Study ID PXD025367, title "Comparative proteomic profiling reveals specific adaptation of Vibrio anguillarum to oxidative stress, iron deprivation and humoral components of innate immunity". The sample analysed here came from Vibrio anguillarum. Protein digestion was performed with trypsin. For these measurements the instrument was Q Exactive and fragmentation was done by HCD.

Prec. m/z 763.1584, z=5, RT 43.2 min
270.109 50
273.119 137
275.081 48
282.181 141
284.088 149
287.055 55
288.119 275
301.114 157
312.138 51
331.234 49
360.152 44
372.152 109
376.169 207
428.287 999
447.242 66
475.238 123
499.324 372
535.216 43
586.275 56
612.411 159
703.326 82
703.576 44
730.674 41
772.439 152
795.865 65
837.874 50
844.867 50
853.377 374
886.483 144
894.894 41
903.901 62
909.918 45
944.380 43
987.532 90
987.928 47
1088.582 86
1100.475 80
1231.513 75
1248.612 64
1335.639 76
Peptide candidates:
1) DATPMFVMGVNHASYAGQDIVSNASC(cam)TTNC(cam)LAPIAK 0.90
PTMs: carbamidomethylation on C26 and carbamidomethylation on C30
Chemical formula: C161H255N45O54S4
Precursor error: +2.2 ppm
Intensity explained: 73%
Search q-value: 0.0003
Protein: Glyceraldehyde-3-phosphate dehydrogenase (gapA, G9BXQ4)
Order taken from the database: D1-T3, P4-A24, I34-K36
Peak labels:
270.109 50 b3-H2O
273.119 137 int SNA
275.081 48 int NC(cam)
282.181 141 int LAP
284.088 149 ?
287.055 55 ?
288.119 275 b3
301.114 157 int GQD
312.138 51 ?
331.234 49 y3
360.152 44 int SNAS
372.152 109 int AGQD
376.169 207 int PMF
428.287 999 y4
447.242 66 ?
475.238 123 int PMFV
499.324 372 y5
535.216 43 ?
586.275 56 ?
612.411 159 y6
703.326 82 ?
703.576 44 ?
730.674 41 ?
772.439 152 y7
795.865 65 y15-NH3^2
837.874 50 b16-H2O^2
844.867 50 ?
853.377 374 ?
886.483 144 y8
894.894 41 ?
903.901 62 ?
909.918 45 ?
944.380 43 ?
987.532 90 y9
987.928 47 b19-H2O^2
1088.582 86 y10
1100.475 80 ?
1231.513 75 ?
1248.612 64 y11
1335.639 76 y12